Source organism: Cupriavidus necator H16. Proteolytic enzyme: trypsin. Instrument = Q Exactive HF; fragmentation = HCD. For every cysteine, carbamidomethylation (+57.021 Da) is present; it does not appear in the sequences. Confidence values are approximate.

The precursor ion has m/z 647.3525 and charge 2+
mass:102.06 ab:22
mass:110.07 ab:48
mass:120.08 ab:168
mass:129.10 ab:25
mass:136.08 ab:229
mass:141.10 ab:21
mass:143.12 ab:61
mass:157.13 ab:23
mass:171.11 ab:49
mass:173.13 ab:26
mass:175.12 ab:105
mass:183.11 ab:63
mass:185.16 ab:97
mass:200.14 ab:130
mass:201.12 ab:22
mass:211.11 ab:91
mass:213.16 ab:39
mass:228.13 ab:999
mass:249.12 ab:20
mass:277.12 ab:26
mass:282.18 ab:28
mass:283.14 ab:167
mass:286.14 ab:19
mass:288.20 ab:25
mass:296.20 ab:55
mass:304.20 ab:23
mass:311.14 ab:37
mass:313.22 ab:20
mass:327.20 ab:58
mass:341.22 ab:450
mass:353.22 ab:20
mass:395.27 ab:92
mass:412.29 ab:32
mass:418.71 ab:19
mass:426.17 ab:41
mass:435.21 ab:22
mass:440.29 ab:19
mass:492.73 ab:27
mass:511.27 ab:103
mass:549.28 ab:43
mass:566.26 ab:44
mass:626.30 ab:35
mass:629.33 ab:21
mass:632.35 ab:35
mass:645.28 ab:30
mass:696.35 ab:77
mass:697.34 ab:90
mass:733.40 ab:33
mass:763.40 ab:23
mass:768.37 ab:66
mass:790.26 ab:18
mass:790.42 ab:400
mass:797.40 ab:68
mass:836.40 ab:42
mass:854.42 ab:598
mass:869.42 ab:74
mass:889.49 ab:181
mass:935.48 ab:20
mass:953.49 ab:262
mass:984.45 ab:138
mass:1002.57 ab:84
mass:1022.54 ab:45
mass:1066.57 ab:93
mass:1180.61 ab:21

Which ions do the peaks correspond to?
175.12 -> y1 +R, 288.20 -> y2 +I, 549.28 -> y4 +NM(+15.99), 696.35 -> y5 +F, 797.40 -> y6 +T, 854.42 -> y7 +G, 953.49 -> y8 +V, 1066.57 -> y9 +L, 1180.61 -> y10 +N, 228.13 -> b2 +IN, 341.22 -> b3 +L, 440.29 -> b4 +V, 632.35 -> y5-64, 733.40 -> y6-64, 790.42 -> y7-64, 836.40 -> y7-18, 418.71 -> y7-18^2, 889.49 -> y8-64, 935.48 -> y8-18, 1002.57 -> y9-64, 211.11 -> b2-17, 200.14 -> a2, 313.22 -> a3, 412.29 -> a4, 185.16 -> int LV-28, 213.16 -> int LV, 249.12 -> int TF, 327.20 -> int NLV, 120.08 -> immonium F

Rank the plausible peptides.
INLVGTFNM(+15.99)IR (firm, 99%)

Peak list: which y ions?
y1, y2, y4, y5, y6, y7, y8, y9 and y10.

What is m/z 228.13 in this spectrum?
The m/z 228.13 peak is b2, meaning the first 2 residues (IN), charge 1+.

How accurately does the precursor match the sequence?
Calc. m/z 647.3528, error -0.5 ppm.